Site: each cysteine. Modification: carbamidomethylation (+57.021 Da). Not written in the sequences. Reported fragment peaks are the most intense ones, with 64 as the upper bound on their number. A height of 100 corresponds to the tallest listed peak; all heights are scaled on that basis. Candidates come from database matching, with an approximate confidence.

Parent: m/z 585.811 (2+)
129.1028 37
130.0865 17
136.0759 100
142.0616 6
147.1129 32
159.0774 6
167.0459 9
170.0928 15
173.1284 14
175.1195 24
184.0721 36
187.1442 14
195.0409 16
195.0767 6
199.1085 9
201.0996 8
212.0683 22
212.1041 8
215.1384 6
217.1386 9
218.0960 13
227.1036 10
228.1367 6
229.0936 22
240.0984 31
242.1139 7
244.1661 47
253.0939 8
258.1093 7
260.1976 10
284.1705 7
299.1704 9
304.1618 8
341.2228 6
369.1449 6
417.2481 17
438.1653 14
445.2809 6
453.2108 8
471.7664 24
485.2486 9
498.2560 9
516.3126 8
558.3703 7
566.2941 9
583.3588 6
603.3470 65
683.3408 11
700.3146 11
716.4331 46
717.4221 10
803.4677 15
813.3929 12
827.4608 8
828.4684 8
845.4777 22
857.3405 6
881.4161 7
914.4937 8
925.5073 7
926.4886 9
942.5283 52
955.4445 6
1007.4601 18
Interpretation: NNPESALNAIK
Reliability: 0.99
Modifications: none | Formula: C49H83N15O18 | Calculated mass: 1169.6041 Da | Explained intensity: 35% | Backbone bonds with an ion: 7 of 10 | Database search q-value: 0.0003 | Neutral mass: 1169.607 Da | Peptide ends: one end was not made by the enzyme
Ions assigned:
129.1028 37 y1-H2O
130.0865 17 y1-NH3
136.0759 100 unassigned
142.0616 6 unassigned
147.1129 32 y1
159.0774 6 unassigned
167.0459 9 unassigned
170.0928 15 unassigned
173.1284 14 unassigned
175.1195 24 unassigned
184.0721 36 unassigned
187.1442 14 unassigned
195.0409 16 unassigned
195.0767 6 unassigned
199.1085 9 unassigned
201.0996 8 a2
212.0683 22 b2-NH3
212.1041 8 unassigned
215.1384 6 unassigned
217.1386 9 unassigned
218.0960 13 unassigned
227.1036 10 unassigned
228.1367 6 unassigned
229.0936 22 b2
240.0984 31 unassigned
242.1139 7 unassigned
244.1661 47 unassigned
253.0939 8 unassigned
258.1093 7 unassigned
260.1976 10 y2
284.1705 7 unassigned
299.1704 9 internal ALN
304.1618 8 unassigned
341.2228 6 unassigned
369.1449 6 unassigned
417.2481 17 unassigned
438.1653 14 b4-NH3
445.2809 6 y4
453.2108 8 unassigned
471.7664 24 y9²⁺
485.2486 9 unassigned
498.2560 9 internal PESAL
516.3126 8 unassigned
558.3703 7 y5
566.2941 9 unassigned
583.3588 6 unassigned
603.3470 65 unassigned
683.3408 11 unassigned
700.3146 11 unassigned
716.4331 46 y7
717.4221 10 unassigned
803.4677 15 unassigned
813.3929 12 unassigned
827.4608 8 y8-H2O
828.4684 8 y8-H2O+i
845.4777 22 y8
857.3405 6 unassigned
881.4161 7 unassigned
914.4937 8 unassigned
925.5073 7 y9-NH3
926.4886 9 unassigned
942.5283 52 y9
955.4445 6 unassigned
1007.4601 18 unassigned

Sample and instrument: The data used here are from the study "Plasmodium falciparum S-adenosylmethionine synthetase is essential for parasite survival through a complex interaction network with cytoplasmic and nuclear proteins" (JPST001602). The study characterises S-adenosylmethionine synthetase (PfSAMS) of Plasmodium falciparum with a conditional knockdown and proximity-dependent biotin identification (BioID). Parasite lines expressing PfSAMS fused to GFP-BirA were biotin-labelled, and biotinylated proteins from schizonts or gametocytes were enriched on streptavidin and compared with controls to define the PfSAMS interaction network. enzyme=trypsin. The technique used to fragment the peptides was HCD.